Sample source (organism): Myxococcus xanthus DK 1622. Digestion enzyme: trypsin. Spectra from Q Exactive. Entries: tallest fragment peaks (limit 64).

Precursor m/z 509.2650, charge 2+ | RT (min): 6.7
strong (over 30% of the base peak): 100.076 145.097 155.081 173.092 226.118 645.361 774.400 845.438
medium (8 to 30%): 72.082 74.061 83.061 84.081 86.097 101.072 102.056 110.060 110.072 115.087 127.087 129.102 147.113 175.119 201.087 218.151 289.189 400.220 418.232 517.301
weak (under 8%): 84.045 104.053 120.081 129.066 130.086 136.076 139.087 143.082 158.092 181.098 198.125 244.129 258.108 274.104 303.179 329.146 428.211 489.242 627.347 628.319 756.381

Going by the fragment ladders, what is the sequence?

In neutral form, the 2+ precursor at m/z 509.2650 has a mass of 1016.515 Da.

y series, read from the C-terminus, starting from water plus a proton (19.018):
y1 147.113: +128.095 = K
y2 218.151: +71.038 = A
y3 289.189: +71.038 = A
y4 418.232: +129.043 = E
y5 517.301: +99.069 = V
y6 645.361: +128.060 = Q
y7 774.400: +129.039 = E
y8 845.438: +71.038 = A
Last y -> MH+ (whole peptide): 172.08 = maybe A + T; order not shown

b series, reading in from the N-terminus, initial value a proton (1.007):
b2 173.092: +172.085 = maybe A + T; order not shown
b3 244.129: +71.037 = A

Putting the steps together: <172.085>AEQVEAAK. This is not a full sequence.

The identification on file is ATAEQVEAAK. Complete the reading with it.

The gap of 172.085 is AT, calculated 172.085.
The whole peptide comes to 1016.514 Da, against 1016.515 measured.

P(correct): 0.99
Identified fragments: 72.08 [V immonium] | 74.06 [T immonium] | 84.05 [E-H2O immonium] | 84.08 [K-NH3 immonium] | 101.07 [Q immonium] | 102.06 [E immonium] | 115.09 [int AA-CO] | 129.10 [y1-H2O] | 130.09 [y1-NH3] | 143.08 [int AA] | 145.10 [a2] | 147.11 [y1] | 155.08 [b2-H2O] | 173.09 [b2] | 201.09 [int AE] | 218.15 [y2] | 226.12 [b3-H2O] | 244.13 [b3] | 258.11 [int EQ] | 289.19 [y3] | 329.15 [int AEQ] | 400.22 [y4-H2O] | 418.23 [y4] | 517.30 [y5] | 627.35 [y6-H2O] | 645.36 [y6] | 756.38 [y7-H2O] | 774.40 [y7] | 845.44 [y8]